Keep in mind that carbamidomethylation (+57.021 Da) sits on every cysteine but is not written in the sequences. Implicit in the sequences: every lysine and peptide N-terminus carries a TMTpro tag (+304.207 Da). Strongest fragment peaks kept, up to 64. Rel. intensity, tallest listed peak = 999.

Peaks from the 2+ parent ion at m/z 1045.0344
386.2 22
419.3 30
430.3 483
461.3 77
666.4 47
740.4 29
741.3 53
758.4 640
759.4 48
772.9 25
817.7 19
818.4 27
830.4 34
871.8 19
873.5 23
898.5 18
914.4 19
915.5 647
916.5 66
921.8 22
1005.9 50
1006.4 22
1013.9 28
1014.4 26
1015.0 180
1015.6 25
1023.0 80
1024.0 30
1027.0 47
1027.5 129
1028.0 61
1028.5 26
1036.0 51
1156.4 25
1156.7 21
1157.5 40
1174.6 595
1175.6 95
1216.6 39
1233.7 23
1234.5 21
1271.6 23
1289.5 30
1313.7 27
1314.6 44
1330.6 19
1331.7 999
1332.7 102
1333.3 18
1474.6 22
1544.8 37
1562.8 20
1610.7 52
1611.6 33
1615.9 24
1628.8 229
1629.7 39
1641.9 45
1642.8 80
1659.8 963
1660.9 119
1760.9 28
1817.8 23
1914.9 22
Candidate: RPGGQDSTLDVNDTGPR [99%]
Calculated mass: 2088.0520 Da
Mass error: +1.1 ppm
Intensity explained: 85%
Bonds covered: 11 of 16
Source protein: N-acetylmuramoyl-L-alanine amidase (KY5_7686c, A0A291QMJ0)
Location: 504-520
Taxon: Streptomyces formicae
Residues the ladder does not order: P2-G3, G4-Q5, S7-L9, V11-N12
Annotated peaks:
430.3	y4
461.3	b1
666.4	b10++
740.4	y7-H2O
741.3	y7-NH3
758.4	y7
759.4	y7 iso1
772.9	b12++
830.4	b13++
873.5	y8
898.5	b6-NH3
915.5	b6
916.5	b6 iso1
1036.0	parent-H2O++
1156.7	y11-H2O
1157.5	y11-NH3
1174.6	y11
1175.6	y11 iso1
1216.6	b9
1271.6	y12-H2O
1289.5	y12
1313.7	b10-H2O
1314.6	b10-NH3
1331.7	b10
1332.7	b10 iso1
1474.6	y14
1544.8	b12
1610.7	y16-H2O
1611.6	y16-H2O iso1
1628.8	y16
1629.7	y16 iso1
1641.9	b13-H2O
1642.8	b13-NH3
1659.8	b13
1660.9	b13 iso1
1760.9	b14
1817.8	b15
1914.9	b16

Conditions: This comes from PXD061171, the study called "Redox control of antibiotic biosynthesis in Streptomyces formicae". Derived from Streptomyces formicae. Protease: trypsin. Instrument: Orbitrap Eclipse (fragmentation by CID). Fragment tolerance: 0.5 m/z.